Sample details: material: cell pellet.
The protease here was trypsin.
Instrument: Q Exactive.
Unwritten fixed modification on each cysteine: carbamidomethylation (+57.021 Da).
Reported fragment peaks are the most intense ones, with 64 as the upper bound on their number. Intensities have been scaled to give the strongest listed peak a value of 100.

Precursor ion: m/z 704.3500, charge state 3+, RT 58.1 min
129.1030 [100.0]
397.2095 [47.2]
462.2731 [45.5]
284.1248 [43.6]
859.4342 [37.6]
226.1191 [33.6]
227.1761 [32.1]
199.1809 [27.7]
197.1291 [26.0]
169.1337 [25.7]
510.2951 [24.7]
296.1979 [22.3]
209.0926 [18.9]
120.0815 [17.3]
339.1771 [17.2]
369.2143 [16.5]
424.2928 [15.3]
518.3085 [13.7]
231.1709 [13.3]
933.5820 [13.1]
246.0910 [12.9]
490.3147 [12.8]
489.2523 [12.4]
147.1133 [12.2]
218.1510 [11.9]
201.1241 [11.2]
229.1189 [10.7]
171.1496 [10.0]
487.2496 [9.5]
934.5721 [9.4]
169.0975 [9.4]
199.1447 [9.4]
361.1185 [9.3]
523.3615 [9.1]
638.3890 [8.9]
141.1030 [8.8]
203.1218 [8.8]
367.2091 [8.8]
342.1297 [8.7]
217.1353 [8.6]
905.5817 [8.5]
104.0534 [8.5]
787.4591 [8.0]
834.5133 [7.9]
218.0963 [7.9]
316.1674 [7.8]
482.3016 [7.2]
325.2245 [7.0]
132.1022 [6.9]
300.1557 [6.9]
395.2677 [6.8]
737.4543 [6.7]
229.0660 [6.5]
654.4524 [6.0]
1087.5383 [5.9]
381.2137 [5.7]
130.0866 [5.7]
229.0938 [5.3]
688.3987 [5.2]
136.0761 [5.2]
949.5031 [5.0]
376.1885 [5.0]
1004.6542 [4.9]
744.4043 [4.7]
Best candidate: RFTLPEDIDTENVEASFK
ID confidence: 90%
Chemical formula: C93H143N23O33; Monoisotopic mass: 2110.0219 Da; Bonds covered: 6 of 17; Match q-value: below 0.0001; Order not shown by the fragments: R1-L4, P5-E6, I8-D9, T10-A15, S16-F17
Peak identities:
ion	m/z
immonium F	120.0815
y1-H2O	129.1030
y1-NH3	130.0866
y1	147.1133
y3	381.2137
a4	490.3147
b4	518.3085
b6	744.4043
b7	859.4342
b9	1087.5383